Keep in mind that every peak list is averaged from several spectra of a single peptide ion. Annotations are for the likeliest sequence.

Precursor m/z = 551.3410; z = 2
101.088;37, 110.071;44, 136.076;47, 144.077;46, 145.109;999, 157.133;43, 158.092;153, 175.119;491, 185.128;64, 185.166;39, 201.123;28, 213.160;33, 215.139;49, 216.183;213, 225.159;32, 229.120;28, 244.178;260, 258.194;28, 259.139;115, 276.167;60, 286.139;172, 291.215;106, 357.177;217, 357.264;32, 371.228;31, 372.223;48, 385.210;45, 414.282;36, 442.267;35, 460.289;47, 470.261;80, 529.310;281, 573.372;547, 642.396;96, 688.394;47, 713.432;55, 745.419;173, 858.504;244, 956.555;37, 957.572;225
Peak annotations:
m/z 175.119: y1 +R
m/z 276.167: y2 +T
m/z 460.289: y4 +AI
m/z 573.372: y5 +I
m/z 688.394: y6 +D
m/z 745.419: y7 +G
m/z 858.504: y8 +I
m/z 244.178: b1 +(+144.10)-V
m/z 357.264: b2 +I
m/z 414.282: b3 +G
m/z 529.310: b4 +D
m/z 642.396: b5 +I
m/z 713.432: b6 +A
m/z 158.092: y1-NH3
m/z 259.139: y2-NH3
m/z 372.223: y3-NH3
m/z 216.183: a1
m/z 157.133: internal-IA-CO
m/z 185.128: internal-IA
m/z 201.123: internal-DI-CO
m/z 215.139: internal-IT
m/z 229.120: internal-DI
m/z 286.139: internal-IGD
m/z 357.177: internal-GDIA
m/z 145.109: intact tag
Best match: (+144.10)-VIGDIAITR, 99%
Modifications: an iTRAQ 4-plex tag on the N-terminus
Formula: C46[13C]3H88N13[15N]O14
From protein: Glutamate synthase 1 [NADH], chloroplastic (GLT1, Q9LV03)
Location: 1111-1119
Protein's organism: Arabidopsis thaliana
Stretches of unproven order: none

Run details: The specimen is from Arabidopsis thaliana. Which fragmentation method? HCD.